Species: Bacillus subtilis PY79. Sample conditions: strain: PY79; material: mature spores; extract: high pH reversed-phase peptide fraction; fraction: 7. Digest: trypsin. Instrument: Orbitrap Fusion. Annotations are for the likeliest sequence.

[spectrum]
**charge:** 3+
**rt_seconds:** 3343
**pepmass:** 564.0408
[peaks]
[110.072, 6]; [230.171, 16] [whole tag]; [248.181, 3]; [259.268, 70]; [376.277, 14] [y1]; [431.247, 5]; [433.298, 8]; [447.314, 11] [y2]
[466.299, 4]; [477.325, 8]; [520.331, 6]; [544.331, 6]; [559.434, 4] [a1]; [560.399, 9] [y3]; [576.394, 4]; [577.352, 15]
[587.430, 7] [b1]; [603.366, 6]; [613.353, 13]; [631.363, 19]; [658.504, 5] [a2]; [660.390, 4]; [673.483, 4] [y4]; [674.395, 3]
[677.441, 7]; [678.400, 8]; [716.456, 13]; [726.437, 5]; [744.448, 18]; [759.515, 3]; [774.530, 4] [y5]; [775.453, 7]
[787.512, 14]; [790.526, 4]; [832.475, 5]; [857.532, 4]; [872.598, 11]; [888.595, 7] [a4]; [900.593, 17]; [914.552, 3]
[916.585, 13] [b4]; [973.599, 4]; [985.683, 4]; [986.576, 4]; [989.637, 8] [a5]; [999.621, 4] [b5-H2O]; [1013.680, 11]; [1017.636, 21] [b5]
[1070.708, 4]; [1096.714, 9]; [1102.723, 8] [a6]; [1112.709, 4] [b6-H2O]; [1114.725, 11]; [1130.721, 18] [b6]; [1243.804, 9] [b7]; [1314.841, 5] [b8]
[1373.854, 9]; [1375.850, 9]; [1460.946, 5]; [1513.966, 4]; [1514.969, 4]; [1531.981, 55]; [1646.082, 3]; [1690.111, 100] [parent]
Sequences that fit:
#1 (+229.16)-K(+229.16)VTETLLAK(+229.16), 0.95
Mods: a TMT 6/10/11-plex tag on the N-terminus, a TMT 6/10/11-plex tag on K1 and a TMT 6/10/11-plex tag on K9
Molecular formula: C69[13C]12H143N14[15N]3O20
Share of listed intensity explained: 38%
Backbone bonds with an ion: 6 of 8
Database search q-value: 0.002
Taxon: Bacillus subtilis
Neutral mass: 1689.101 Da
Likely also present: (+229.16)-SNISLIGPTGSGK(+229.16) (3+), giving 431.247 [b2] | 433.298 [y2] | 520.331 [y3] | 544.331 [b3] | 577.352 [y4] | 631.363 [b4] | 678.400 [y5] | 744.448 [b5] | 775.453 [y6] | 832.475 [y7] | 857.532 [b6] | 914.552 [b7]